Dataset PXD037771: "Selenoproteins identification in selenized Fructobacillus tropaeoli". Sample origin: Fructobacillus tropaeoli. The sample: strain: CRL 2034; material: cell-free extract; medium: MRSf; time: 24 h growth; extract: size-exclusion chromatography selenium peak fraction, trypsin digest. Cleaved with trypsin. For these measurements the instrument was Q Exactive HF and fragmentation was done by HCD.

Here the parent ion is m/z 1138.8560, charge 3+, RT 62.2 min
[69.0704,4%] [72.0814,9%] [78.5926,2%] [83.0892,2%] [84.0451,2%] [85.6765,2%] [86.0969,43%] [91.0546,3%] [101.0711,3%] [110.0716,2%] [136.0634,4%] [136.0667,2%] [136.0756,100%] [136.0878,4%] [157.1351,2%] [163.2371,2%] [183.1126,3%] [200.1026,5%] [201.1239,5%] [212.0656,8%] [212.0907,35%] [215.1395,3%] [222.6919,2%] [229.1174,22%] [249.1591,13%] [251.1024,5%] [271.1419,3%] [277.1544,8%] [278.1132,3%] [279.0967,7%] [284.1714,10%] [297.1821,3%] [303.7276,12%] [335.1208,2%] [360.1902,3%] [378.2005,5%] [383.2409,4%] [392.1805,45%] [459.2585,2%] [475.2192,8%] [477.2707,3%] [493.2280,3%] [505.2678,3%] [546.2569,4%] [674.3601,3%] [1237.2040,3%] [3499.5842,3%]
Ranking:
- IDYLTADEEDNYIVAQANTELEDDGSFVHK	60%
Neutral mass: 3413.546 Da
Annotated peaks: 72.08 [V immonium], 84.05 [E-H2O immonium], 86.10 [L/I immonium], 101.07 [Q immonium], 110.07 [H immonium], 136.08 [Y immonium], 200.10 [int(AQ)], 201.12 [a2], 215.14 [int(LT)], 229.12 [b2], 249.16 [int(YL-CO)], 251.10 [int(DY-CO)], 271.14 [int(AQA)], 277.15 [int(YL)], 278.11 [int(NY)], 279.10 [int(DY)], 284.17 [y2], 360.19 [int(YLT-H2O)], 378.20 [int(YLT)], 383.24 [y3], 392.18 [b3], 477.27 [a4], 493.23 [int(DYLT)], 505.27 [b4], 674.36 [y6]